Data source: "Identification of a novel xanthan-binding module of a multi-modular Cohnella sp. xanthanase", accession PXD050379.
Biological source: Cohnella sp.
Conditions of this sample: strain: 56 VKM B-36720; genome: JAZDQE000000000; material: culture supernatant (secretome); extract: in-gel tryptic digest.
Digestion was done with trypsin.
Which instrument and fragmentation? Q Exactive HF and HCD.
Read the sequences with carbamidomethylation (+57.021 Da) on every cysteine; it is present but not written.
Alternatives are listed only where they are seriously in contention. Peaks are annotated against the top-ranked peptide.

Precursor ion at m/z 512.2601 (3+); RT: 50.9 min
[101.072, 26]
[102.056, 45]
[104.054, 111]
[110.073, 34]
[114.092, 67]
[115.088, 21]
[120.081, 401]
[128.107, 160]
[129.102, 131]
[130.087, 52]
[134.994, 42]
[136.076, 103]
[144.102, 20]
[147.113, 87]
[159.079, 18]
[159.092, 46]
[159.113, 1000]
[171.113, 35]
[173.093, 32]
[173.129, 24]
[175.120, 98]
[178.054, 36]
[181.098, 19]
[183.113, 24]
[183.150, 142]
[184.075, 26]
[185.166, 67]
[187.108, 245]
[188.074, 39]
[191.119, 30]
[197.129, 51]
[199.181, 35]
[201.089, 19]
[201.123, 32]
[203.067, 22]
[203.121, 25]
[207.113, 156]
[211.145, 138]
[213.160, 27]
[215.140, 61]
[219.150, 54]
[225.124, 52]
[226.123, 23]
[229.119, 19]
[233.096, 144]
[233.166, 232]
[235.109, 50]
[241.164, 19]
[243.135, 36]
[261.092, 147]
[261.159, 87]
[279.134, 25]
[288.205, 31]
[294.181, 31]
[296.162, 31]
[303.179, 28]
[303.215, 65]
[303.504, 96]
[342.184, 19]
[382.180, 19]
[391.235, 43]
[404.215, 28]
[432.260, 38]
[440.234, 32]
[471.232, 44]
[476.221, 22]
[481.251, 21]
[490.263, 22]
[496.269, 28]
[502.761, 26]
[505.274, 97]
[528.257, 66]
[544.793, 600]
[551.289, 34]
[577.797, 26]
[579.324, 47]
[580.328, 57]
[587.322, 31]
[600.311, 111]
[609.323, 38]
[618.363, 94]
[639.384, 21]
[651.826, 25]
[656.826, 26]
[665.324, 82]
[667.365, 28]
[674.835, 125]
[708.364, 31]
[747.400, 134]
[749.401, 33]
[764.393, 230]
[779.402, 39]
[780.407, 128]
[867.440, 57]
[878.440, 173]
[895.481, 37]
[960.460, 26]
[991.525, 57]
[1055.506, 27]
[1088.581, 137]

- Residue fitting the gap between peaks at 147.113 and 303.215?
  The gap is 156.102, which matches arginine (R), residue mass 156.101.

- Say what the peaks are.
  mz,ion
147.113,y1+
303.215,y2+
505.274,y4+
618.363,y5+
747.400,y6+
878.440,y7+
991.525,y8+
496.269,y8++
1088.581,y9+
544.793,y9++
674.835,y11++
187.108,b2+
129.102,y1-H2O+
130.087,y1-NH3+
600.311,y10-H2O++
159.113,a2+
173.129,LS-CO internal
183.113,LS-H2O internal
183.150,PL-CO internal
201.123,LS internal
203.067,SD internal
211.145,PL internal
215.140,EL-CO internal
225.124,EL-H2O internal
233.096,ME-CO internal
243.135,EL internal
261.092,ME internal
342.184,PLM internal
471.232,MEPL internal
102.056,imm(E)
104.054,imm(M)

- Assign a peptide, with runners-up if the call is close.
  SVMEPLMELSDRK (secure, 99%)

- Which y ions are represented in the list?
  y1, y2, y4, y5, y6, y7, y8, y9 and y11.